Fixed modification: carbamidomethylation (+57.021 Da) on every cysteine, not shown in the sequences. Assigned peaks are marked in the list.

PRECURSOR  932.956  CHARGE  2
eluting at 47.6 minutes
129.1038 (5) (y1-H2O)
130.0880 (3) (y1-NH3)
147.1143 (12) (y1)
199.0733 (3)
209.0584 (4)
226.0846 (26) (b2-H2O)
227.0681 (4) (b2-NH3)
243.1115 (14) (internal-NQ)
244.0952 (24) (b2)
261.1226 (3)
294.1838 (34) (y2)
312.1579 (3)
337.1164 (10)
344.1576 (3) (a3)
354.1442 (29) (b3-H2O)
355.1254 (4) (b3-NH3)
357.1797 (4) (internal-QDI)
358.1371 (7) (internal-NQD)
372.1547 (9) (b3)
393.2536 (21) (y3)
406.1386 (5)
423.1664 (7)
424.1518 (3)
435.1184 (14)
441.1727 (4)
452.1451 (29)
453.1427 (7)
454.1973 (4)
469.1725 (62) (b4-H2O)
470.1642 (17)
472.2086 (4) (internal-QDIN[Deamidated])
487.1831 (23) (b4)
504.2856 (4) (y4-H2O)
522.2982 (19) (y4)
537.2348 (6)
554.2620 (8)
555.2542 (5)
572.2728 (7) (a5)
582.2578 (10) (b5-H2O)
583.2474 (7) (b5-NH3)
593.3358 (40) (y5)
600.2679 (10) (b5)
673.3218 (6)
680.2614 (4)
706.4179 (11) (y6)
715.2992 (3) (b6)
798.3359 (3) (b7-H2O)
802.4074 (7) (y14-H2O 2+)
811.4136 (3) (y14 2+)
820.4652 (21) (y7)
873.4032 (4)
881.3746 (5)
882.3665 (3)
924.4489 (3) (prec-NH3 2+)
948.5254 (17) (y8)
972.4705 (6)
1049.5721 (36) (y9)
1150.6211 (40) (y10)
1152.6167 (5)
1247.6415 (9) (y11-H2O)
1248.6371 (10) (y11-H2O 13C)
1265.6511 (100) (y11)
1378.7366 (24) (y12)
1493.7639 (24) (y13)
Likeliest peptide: ENQDIN[Deamidated]TTQNIAEVFK
Confidence: 0.99
Next best: none
PTMs: deamidation on N6; Theoretical neutral mass: 1863.8850 Da; Explained intensity: 81%; Bonds covered: 14 of 15; Source protein: Mucin-15 (MUC15, Q8N387); Position in protein: 25-40; Order not fixed by the main ion series: E1-N2

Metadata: This sample is of Homo sapiens origin. The peptides come from proteins digested with trypsin. Dissociation method: HCD.